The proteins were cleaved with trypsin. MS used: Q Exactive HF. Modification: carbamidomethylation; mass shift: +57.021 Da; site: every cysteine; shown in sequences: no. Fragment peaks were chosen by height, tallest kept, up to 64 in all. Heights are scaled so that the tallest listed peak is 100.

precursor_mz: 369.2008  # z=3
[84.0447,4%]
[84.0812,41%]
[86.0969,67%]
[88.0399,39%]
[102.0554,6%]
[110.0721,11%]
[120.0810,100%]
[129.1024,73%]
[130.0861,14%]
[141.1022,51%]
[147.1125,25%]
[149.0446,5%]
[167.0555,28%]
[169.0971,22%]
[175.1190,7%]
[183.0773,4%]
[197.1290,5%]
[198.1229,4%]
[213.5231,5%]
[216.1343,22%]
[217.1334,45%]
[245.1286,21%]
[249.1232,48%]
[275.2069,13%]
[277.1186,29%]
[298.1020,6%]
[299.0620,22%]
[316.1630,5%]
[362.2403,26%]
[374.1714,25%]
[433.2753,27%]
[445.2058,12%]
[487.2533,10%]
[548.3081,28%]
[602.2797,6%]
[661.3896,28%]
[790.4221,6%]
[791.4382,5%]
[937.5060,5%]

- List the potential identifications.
  #1 APFEIDASKK (0.99)

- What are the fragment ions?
  84.04: imm E-H2O, 84.08: imm K-NH3, 86.10: imm L/I, 88.04: imm D, 102.06: imm E, 120.08: imm F, 129.10: y1-H2O+, 130.09: y1-NH3+, 141.10: a2+, 147.11: y1+, 169.10: b2+, 198.12: int SK-H2O, 216.13: int SK, 217.13: int PF-CO, 245.13: int PF, 249.12: int FE-CO, 275.21: y2+, 277.12: int FE, 316.16: b3+, 362.24: y3+, 374.17: int PFE, 433.28: y4+, 445.21: b4+, 487.25: int PFEI, 548.31: y5+, 602.28: int PFEID, 661.39: y6+, 790.42: y7+, 937.51: y8+

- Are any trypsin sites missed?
  The peptide has 1, after K9.